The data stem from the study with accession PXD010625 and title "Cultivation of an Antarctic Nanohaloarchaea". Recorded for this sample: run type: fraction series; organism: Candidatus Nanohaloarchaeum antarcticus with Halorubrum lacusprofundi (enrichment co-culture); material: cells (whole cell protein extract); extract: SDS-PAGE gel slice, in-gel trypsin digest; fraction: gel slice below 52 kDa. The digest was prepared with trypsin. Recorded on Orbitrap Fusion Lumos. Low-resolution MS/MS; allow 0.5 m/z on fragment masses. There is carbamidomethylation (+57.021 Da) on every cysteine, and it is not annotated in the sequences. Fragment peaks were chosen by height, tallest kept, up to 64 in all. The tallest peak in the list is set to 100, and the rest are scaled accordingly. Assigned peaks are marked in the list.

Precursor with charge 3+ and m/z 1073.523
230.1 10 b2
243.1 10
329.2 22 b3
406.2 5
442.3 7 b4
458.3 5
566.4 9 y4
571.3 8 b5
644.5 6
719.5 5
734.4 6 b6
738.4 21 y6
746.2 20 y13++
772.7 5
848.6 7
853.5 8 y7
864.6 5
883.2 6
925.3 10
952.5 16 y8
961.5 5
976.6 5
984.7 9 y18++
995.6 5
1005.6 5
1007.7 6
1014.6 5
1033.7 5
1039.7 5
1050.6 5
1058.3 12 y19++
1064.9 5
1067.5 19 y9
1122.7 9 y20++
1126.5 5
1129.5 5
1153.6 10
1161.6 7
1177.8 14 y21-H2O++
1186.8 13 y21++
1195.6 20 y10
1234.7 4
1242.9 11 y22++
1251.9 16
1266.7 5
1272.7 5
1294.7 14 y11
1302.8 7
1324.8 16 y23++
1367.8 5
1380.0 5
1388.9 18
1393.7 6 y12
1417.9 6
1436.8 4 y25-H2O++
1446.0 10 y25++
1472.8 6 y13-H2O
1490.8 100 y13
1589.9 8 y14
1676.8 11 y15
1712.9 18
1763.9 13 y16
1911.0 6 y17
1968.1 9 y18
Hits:
#1 NDVLEYIQEFGFSSVPVVKDVDGDEVYR | 99%
Modified residues: none; Calculated monoisotopic mass: 3217.5455 Da; Matched intensity: 66%; Precursor neutral mass: 3217.547 Da; Residues whose order the peaks leave open: N1-D2, G23-D24, E25-R28